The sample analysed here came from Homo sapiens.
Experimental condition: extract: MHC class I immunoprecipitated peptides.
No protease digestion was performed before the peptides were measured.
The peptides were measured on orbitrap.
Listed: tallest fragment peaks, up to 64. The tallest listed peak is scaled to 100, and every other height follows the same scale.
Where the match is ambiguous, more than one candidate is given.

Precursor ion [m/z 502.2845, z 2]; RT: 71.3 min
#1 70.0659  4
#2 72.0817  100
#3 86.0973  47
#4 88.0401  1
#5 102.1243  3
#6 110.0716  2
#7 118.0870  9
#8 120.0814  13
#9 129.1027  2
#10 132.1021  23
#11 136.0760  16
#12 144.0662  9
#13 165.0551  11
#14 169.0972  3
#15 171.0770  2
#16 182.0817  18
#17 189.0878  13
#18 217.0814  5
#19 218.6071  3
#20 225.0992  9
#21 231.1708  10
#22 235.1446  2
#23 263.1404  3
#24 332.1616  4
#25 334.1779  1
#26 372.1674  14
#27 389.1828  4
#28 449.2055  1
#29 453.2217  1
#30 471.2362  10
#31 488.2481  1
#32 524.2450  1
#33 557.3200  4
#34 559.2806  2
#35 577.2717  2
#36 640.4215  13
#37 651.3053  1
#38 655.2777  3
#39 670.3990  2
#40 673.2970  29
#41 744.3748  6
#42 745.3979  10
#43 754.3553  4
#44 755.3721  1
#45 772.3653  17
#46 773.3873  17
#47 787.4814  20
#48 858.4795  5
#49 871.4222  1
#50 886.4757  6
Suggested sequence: DTFGRPVIV
Confidence: 0.95
Calculated monoisotopic mass: 1002.5498 Da | Mass error: +4.6 ppm | Matched intensity: 57% | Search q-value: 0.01 | Protein match: Dolichyl-diphosphooligosaccharide--protein glycosyltransferase subunit 1 (RPN1, P04843) | Protein positions: 402-410 | Taxon: Homo sapiens | Residues the ladder does not order: D1-T2, G4-R5, P6-V7
Explained peaks:
ion	m/z
y(1)	118.0870
y(2)	231.1708
y(6)	640.4215
y(7)	787.4814
b(2)	217.0814
b(5)	577.2717
b(7)	773.3873
b(8)	886.4757
b(7)-H2O	755.3721
a(1)	88.0401
a(2)	189.0878
a(7)	745.3979
a(8)	858.4795
Imm-P	70.0659
Imm-V	72.0817
Imm-L/I	86.0973
Imm-F	120.0814